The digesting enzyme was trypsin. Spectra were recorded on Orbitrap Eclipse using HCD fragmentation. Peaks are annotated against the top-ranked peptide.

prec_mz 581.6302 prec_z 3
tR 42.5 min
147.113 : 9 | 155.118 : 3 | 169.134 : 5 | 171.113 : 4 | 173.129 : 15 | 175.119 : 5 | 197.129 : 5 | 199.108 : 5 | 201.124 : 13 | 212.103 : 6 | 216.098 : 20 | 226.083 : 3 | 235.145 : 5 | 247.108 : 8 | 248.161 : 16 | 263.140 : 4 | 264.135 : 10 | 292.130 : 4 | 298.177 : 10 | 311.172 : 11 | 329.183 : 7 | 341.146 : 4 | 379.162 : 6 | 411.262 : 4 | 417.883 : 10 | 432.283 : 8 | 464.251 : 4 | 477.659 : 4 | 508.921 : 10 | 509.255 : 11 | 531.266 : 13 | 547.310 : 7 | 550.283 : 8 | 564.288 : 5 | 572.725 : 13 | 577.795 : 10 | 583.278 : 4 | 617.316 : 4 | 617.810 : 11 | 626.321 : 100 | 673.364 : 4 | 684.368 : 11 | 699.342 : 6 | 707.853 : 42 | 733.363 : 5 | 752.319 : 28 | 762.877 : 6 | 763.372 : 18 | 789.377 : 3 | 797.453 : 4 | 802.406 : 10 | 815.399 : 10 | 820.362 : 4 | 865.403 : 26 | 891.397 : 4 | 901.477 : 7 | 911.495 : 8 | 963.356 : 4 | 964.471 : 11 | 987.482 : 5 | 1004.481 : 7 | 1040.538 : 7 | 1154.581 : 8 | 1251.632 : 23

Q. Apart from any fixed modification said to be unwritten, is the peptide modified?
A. No, none.

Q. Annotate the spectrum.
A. 147.113 -> y1 | 248.161 -> y2 | 432.283 -> y4 | 547.310 -> y5 | 684.368 -> y6 | 797.453 -> y7 | 911.495 -> y8 | 1040.538 -> y9 | 1154.581 -> y10 | 577.795 -> y10 2+ | 1251.632 -> y11 | 626.321 -> y11 2+ | 707.853 -> y12 2+ | 815.399 -> y14 2+ | 201.124 -> b2 | 329.183 -> b3 | 617.316 -> y11-H2O 2+ | 617.810 -> y11-NH3 2+ | 699.342 -> y12-NH3 2+ | 762.877 -> y13-H2O 2+ | 763.372 -> y13-NH3 2+ | 311.172 -> b3-H2O | 173.129 -> a2 | 212.103 -> int PN | 216.098 -> int SQ | 264.135 -> int QY-CO | 292.130 -> int QY | 341.146 -> int PNE | 379.162 -> int SQY

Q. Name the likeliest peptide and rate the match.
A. LSQYPNENLHDAITK - secure

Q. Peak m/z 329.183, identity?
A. Peak m/z 329.183 -> b3: the first 3 residues (LSQ), charge 1+.

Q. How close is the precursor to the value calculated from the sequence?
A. The computed m/z is 581.6284; the error is therefore +3.0 ppm.

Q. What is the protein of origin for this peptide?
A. von Willebrand factor A domain-containing protein 8 (Vwa8, G3HGT4), residues 668 to 682 (not unique: other genes encoding it, 1).

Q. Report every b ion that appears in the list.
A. b2 and b3.